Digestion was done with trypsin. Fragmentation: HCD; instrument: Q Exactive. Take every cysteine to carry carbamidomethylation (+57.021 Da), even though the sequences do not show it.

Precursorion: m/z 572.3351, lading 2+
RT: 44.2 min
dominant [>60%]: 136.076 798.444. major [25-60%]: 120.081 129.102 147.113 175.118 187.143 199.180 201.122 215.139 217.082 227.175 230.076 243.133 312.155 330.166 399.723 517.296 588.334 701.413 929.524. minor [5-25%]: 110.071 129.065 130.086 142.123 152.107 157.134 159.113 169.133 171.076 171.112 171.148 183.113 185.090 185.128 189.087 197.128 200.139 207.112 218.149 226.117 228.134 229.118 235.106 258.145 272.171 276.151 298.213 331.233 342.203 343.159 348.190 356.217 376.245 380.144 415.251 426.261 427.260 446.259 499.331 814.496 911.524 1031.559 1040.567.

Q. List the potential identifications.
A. LTDILAAGLQ[Deamidated]K
Probability correct: 0.99
Competing matches: none

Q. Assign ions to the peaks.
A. 215.14 -> b2, 701.41 -> y7, 129.10 -> y1-H2O, 187.14 -> a2, 588.33 -> y6, 330.17 -> b3, 929.52 -> y9, 147.11 -> y1, 517.30 -> y5, 312.16 -> b3-H2O, 446.26 -> y4, 911.52 -> y9-H2O, 197.13 -> b2-H2O, 130.09 -> y1-NH3, 814.50 -> y8, 258.15 -> y2-H2O, 342.20 -> int DIL, 276.15 -> y2, 298.21 -> int ILA

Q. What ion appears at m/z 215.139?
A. m/z 215.139 is assigned as b2, that is, the first 2 residues (LT), charge 1+.

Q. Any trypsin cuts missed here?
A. Missed cleavages: none.

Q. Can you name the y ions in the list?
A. y1, y2, y4, y5, y6, y7, y8 and y9.

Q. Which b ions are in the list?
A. b2 and b3.